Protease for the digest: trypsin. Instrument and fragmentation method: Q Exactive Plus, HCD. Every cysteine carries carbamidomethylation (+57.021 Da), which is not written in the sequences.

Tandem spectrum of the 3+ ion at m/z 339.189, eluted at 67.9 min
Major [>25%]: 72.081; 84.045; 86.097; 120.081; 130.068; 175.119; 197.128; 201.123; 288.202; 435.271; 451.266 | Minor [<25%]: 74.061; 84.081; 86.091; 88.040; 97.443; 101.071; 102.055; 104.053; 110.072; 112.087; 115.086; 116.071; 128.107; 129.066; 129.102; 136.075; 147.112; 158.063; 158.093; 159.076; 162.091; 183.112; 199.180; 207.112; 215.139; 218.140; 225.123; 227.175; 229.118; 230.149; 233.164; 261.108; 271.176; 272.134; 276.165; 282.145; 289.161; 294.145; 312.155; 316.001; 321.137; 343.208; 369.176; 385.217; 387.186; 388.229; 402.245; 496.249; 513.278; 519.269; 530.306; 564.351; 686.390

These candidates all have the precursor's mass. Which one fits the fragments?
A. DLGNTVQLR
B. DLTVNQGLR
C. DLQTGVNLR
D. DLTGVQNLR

Answer: D, DLTGVQNLR.

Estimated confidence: confident, 99%
Annotation: 175.119 (y1) | 288.202 (y2) | 402.245 (y3) | 530.306 (y4) | 686.390 (y6) | 229.118 (b2) | 387.186 (b4) | 158.093 (y1-NH3) | 271.176 (y2-NH3) | 385.217 (y3-NH3) | 513.278 (y4-NH3) | 312.155 (b3-H2O) | 369.176 (b4-H2O) | 88.040 (a1) | 201.123 (a2) | 159.076 (int(TG)) | 197.128 (int(LT-H2O)) | 215.139 (int(LT)) | 72.081 (Imm-V) | 74.061 (Imm-T) | 84.045 (Imm-Q-NH3) | 86.097 (Imm-L/I) | 101.071 (Imm-Q) | 112.087 (Imm-R-NH3)